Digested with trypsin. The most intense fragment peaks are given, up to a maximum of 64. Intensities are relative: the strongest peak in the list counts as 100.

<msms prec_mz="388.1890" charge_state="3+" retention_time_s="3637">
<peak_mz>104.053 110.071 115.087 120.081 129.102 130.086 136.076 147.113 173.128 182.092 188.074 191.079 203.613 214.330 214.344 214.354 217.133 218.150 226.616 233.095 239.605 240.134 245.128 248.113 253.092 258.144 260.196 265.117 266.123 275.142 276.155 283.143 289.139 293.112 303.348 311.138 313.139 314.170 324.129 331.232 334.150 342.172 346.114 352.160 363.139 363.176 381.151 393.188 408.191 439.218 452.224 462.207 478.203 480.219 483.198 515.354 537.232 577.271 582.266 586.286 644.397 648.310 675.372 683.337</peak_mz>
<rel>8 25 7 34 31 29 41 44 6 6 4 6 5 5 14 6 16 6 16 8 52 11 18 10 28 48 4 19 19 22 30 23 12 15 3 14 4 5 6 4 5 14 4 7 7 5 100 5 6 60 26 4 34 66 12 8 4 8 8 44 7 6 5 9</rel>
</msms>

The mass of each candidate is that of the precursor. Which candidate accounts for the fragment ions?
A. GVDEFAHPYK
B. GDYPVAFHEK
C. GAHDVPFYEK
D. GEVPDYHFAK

Candidate C. Looking at matched b and y ions, we get 1 for A, 2 for B, 12 for C and 3 for D.

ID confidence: 99%
Marked peaks: y1 = 147.113; y2 = 276.155; y3 = 439.218; y4 = 586.286; y5 = 683.337; y5^2+ = 342.172; b3 = 266.123; b4 = 381.151; b4^2+ = 191.079; b5 = 480.219; b6 = 577.271; b6^2+ = 289.139; y1-H2O = 129.102; y1-NH3 = 130.086; y2-H2O = 258.144; b3-H2O = 248.113; b4-H2O = 363.139; b5-H2O = 462.207; a5 = 452.224; internal PF-CO = 217.133; internal PF = 245.128; internal HD = 253.092; internal YE-CO = 265.117; internal FY-CO = 283.143; internal YE = 293.112; internal FY = 311.138; internal AHD = 324.129; internal HDV = 352.160; internal PFY = 408.191; internal PFYE = 537.232; immonium H = 110.071; immonium F = 120.081; immonium Y = 136.076